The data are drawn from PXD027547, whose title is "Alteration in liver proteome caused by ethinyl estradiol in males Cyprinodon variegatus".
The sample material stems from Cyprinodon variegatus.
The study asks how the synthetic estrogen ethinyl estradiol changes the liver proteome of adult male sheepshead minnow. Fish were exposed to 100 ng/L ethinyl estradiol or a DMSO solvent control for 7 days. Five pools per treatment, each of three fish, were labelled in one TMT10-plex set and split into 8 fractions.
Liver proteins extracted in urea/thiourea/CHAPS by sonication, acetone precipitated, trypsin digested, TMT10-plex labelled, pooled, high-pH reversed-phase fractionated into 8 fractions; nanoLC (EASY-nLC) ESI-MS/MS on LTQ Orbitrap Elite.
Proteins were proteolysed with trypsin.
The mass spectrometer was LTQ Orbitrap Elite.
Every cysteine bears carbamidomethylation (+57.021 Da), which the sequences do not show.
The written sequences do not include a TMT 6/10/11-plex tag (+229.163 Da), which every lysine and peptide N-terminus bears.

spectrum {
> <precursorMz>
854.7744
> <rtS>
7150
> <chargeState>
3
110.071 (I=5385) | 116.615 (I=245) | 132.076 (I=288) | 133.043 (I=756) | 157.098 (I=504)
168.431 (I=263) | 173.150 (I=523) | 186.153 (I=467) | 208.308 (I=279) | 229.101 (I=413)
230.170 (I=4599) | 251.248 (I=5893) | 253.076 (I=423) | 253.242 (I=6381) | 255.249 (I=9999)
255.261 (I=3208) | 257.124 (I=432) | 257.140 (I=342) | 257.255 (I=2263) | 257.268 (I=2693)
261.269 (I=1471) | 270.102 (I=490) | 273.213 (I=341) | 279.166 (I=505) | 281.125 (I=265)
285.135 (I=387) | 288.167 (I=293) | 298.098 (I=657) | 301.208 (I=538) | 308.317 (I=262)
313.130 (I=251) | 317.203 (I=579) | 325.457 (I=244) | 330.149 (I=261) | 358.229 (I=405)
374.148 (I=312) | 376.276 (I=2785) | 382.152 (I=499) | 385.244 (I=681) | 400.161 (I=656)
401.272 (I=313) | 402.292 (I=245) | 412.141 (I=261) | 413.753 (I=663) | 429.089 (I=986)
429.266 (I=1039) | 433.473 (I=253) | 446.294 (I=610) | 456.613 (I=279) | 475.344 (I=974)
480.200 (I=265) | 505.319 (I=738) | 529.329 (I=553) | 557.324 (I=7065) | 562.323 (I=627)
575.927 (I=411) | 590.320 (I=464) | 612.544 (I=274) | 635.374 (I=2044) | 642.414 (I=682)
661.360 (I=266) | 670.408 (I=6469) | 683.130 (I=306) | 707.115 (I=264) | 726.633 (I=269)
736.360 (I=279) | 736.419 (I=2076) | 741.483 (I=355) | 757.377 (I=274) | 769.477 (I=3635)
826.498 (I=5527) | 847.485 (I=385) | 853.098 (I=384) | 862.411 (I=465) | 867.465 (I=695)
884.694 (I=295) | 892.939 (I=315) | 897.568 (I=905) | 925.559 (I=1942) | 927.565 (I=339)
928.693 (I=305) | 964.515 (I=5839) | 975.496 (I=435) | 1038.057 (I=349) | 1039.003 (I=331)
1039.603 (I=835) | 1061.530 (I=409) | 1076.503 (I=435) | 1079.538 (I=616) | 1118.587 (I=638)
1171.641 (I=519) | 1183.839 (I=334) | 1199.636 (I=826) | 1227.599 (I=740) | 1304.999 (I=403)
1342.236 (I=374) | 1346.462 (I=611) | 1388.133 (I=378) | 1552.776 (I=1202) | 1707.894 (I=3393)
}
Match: AGAQIVGVNCHFDPMTCVK
Estimated probability: 0.99
Calculated monoisotopic mass: 2561.2959 Da
Share of listed intensity explained: 52%
Backbone bonds with an ion: 17 of 18
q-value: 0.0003
Interpreted peaks: 110.071 is imm. H; 133.043 is imm. C(cam); 157.098 is VG internal; 229.101 is PM internal; 230.170 is intact tag; 257.124 is GAQ internal; 257.140 is HF-CO internal; 270.102 is CH-CO internal; 273.213 is a1; 285.135 is HF internal; 298.098 is CH internal; 301.208 is b1; 330.149 is PMT internal; 358.229 is b2; 374.148 is VNC internal; 376.276 is y1; 400.161 is HFD internal; 401.272 is a3; 412.141 is NCH internal; 429.266 is b3; 475.344 is y2; 529.329 is a4; 557.324 is b4; 635.374 is y3; 642.414 is a5; 670.408 is b5; 736.419 is y4; 741.483 is a6; 769.477 is b6; 826.498 is b7; 867.465 is y5; 897.568 is a8; 925.559 is b8; 964.515 is y6; 1039.603 is b9; 1061.530 is y7-H2O; 1079.538 is y7; 1171.641 is a10; 1199.636 is b10